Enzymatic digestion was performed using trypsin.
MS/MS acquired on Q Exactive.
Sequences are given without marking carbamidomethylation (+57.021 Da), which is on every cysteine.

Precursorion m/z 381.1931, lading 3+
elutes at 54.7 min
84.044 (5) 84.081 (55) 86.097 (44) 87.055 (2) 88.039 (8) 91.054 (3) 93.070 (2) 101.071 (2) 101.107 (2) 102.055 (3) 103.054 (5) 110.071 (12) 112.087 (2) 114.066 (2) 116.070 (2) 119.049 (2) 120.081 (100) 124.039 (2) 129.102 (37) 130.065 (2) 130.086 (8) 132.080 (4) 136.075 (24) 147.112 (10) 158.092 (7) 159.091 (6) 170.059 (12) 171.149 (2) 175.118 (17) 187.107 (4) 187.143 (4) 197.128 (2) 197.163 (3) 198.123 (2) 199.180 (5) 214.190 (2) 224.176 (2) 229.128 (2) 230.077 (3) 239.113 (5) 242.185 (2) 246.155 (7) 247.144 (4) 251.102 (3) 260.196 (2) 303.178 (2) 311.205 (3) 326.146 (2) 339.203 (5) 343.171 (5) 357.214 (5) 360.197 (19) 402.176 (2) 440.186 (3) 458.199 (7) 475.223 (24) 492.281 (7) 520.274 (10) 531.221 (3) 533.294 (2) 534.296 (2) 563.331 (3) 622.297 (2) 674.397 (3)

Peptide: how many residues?
It contains 9 residues.

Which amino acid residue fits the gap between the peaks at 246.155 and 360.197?
A gap of 114.042 fits asparagine (N), residue mass 114.043.

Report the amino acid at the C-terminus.
Residue: arginine (R).

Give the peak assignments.
175.118 → y1
246.155 → y2
360.197 → y3
475.223 → y4
622.297 → y5
242.185 → b2
357.214 → b3
520.274 → b4
158.092 → y1-NH3
229.128 → y2-NH3
343.171 → y3-NH3
458.199 → y4-NH3
224.176 → b2-H2O
339.203 → b3-H2O
101.107 → a1
214.190 → a2
492.281 → a4
230.077 → internal DN
84.081 → imm. K-NH3
86.097 → imm. L/I
87.055 → imm. N
88.039 → imm. D
112.087 → imm. R-NH3
120.081 → imm. F
136.075 → imm. Y

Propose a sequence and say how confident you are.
{"KLDYFDNAR": 0.99}

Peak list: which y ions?
y1, y2, y3, y4 and y5.